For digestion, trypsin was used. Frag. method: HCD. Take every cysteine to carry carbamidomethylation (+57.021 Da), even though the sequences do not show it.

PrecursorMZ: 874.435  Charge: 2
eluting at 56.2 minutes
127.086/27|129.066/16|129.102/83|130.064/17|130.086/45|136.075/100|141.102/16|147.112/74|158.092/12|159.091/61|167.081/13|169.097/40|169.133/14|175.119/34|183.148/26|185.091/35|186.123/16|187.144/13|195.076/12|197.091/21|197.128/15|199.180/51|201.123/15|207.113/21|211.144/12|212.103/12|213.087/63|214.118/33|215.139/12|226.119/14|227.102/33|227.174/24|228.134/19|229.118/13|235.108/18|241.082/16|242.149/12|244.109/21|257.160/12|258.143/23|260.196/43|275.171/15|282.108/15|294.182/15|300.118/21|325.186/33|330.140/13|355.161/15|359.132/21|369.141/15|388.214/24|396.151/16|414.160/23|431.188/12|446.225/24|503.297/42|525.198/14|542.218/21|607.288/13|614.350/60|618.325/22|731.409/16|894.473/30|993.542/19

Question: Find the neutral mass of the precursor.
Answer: Take the m/z, subtract 1.00728, multiply what remains by 2, and you get 1746.855 Da.

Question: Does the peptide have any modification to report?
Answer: No, nothing to report.

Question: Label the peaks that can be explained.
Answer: 147.112 y1 | 260.196 y2 | 503.297 y4 | 618.325 y5 | 731.409 y6 | 894.473 y7 | 993.542 y8 | 214.118 b2 | 129.102 y1-18 | 130.086 y1-17 | 197.091 b2-17 | 186.123 a2 | 282.108 internal PDS-18 | 300.118 internal PDS | 330.140 internal SNQ | 359.132 internal DGW | 414.160 internal NPDS | 542.218 internal PDSNQ | 136.075 immonium Y | 159.091 immonium W

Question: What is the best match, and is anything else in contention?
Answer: VNPDSNQVYLDGWLK (prob. 99%)

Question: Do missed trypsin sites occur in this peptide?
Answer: No, none.

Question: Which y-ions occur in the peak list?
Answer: y1, y2, y4, y5, y6, y7 and y8.